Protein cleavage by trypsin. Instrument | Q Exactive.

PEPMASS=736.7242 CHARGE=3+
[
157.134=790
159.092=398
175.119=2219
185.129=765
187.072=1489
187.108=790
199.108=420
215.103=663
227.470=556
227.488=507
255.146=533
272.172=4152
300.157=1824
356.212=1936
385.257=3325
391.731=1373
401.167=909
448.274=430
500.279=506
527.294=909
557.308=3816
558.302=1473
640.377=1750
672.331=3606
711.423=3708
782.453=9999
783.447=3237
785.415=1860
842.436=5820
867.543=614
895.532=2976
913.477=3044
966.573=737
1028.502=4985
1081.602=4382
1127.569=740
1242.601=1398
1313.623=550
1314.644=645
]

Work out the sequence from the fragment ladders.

Precursor (3+) at m/z 736.7242: neutral mass 2207.151 Da.

y-ion series, C-terminus onward, starting at 19.018 (water plus a proton):
y1 175.119: +156.101 = R
y2 272.172: +97.053 = P
y3 385.257: +113.085 = L/I
y4 500.279: +115.022 = D
y5 557.308: +57.029 = G
y6 672.331: +115.023 = D
y7 785.415: +113.084 = L/I
y8 842.436: +57.021 = G
y9 913.477: +71.041 = A
y10 1028.502: +115.025 = D
y11 1127.569: +99.067 = V
y12 1242.601: +115.032 = D
y13 1313.623: +71.022 = A
How far from the last y ion to MH+? 894.54 = an unread stretch

b ladder, starting at 1.007 for a proton, read from the N-terminus:
b 527.294: +526.287 = an unread stretch
b 640.377: +113.083 = L/I
b 711.423: +71.046 = A
b 782.453: +71.030 = A
b 895.532: +113.079 = L/I
b 966.573: +71.041 = A
b 1081.602: +115.029 = D

What the steps support is <526.287>LAALADVDAGLDGDLPR; they leave the rest open. L = Leu or Ile.

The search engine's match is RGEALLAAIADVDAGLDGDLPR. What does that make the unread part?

RGEAL weighs 526.286, for the gap of 526.287.
Whole peptide: calculated 2207.155 Da, measured 2207.151.

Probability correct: 99%
Annotated peaks: y1 175.119; y2 272.172; y3 385.257; y4 500.279; y5 557.308; y6 672.331; y7 785.415; y8 842.436; y9 913.477; y10 1028.502; y11 1127.569; y12 1242.601; y13 1313.623; b5 527.294; b6 640.377; b7 711.423; b7++ 356.212; b8 782.453; b8++ 391.731; b9 895.532; b9++ 448.274; b10 966.573; b11 1081.602; y2-NH3 255.146; a9 867.543; AL-CO internal 157.134; AL internal 185.129; GE internal 187.072; DV-CO internal 187.108; DV internal 215.103; IAD internal 300.157; ADVD internal 401.167